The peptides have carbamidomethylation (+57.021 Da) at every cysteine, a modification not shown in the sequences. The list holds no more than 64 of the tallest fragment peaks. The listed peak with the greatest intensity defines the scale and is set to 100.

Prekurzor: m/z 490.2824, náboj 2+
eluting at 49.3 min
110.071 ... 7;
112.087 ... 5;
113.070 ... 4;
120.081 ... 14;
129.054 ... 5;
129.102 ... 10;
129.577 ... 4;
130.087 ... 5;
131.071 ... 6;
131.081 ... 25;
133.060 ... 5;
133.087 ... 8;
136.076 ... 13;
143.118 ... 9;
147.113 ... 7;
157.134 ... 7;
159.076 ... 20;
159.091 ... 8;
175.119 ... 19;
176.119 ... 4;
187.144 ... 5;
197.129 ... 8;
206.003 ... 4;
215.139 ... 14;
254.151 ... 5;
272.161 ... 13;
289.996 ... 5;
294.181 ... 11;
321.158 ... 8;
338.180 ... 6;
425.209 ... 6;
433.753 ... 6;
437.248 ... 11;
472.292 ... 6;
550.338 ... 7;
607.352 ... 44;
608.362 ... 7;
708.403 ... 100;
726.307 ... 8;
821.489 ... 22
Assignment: SAITGLVYR, firm, 99%
Modified residues: none
Monoisotopic mass: 978.5498 Da
Explained intensity: 68%
Source protein: ATP-binding cassette sub-family C member 6 (ABCC6, O95255)
Protein positions: 383-391
Residues whose order the peaks leave open: S1-A2
Ion assignments: {"708.403": "y6", "607.352": "y5", "131.081": "a2", "821.489": "y7", "159.076": "b2", "175.119": "y1", "215.139": "internal-IT", "136.076": "imm. Y", "272.161": "b3", "437.248": "y3", "197.129": "internal-IT-H2O", "321.158": "y2-NH3", "550.338": "y4", "338.180": "y2", "112.087": "imm. R-NH3", "254.151": "b3-H2O", "187.144": "internal-IT-CO"}

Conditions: The sample derives from Homo sapiens. Experimental condition: material: laser-microdissected kidney biopsy tissue (FFPE); clinical group: idiopathic nephrotic syndrome. The enzyme used for digestion was trypsin. Measured on Orbitrap Exploris 480 (HCD).